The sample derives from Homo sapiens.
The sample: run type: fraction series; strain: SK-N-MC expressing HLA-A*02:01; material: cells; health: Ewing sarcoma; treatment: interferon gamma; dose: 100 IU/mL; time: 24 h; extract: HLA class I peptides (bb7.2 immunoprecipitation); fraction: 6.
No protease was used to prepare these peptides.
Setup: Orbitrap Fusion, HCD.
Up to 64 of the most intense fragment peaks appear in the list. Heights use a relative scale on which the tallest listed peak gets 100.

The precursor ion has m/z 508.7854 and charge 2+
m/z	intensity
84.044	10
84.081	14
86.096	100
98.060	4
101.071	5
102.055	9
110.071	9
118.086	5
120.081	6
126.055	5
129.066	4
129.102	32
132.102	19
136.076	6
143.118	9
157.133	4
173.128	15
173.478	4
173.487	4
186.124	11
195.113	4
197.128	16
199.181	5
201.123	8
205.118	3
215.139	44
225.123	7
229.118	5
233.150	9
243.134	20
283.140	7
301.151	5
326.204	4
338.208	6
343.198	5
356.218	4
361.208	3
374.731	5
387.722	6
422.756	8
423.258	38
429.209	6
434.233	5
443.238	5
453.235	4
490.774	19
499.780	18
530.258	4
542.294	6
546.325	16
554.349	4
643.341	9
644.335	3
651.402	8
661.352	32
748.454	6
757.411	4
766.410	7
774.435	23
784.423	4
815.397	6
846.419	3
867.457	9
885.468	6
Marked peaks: {"132.102": "y1", "233.150": "y2", "361.208": "y3", "546.325": "y5", "661.352": "y6", "774.435": "y7", "387.722": "y7²⁺", "243.134": "b2", "356.218": "b3", "784.423": "b7", "885.468": "b8", "443.238": "b8²⁺", "343.198": "y3-H2O", "643.341": "y6-H2O", "757.411": "y7-NH3", "225.123": "b2-H2O", "338.208": "b3-H2O", "453.235": "b4-H2O", "766.410": "b7-H2O", "867.457": "b8-H2O", "434.233": "b8-H2O²⁺", "102.055": "a1", "215.139": "a2", "499.780": "prec-H2O²⁺", "186.124": "internal GK", "201.123": "internal LD-CO", "229.118": "internal LD", "301.151": "internal DGK", "429.209": "internal DGKQ", "84.044": "imm(E-H2O)", "84.081": "imm(K-NH3)", "86.096": "imm(L/I)", "101.071": "imm(Q)"}
Assignment: ELLDGKQTL [99%]
Molecular formula: C44H77N11O16
Calculated mass: 1015.5550 Da
Mass error: +1.2 ppm
Share of listed intensity explained: 63%
Bond coverage: 6 of 8
Protein match: Condensin complex subunit 1 (NCAPD2, Q15021)
Measured neutral mass: 1015.556 Da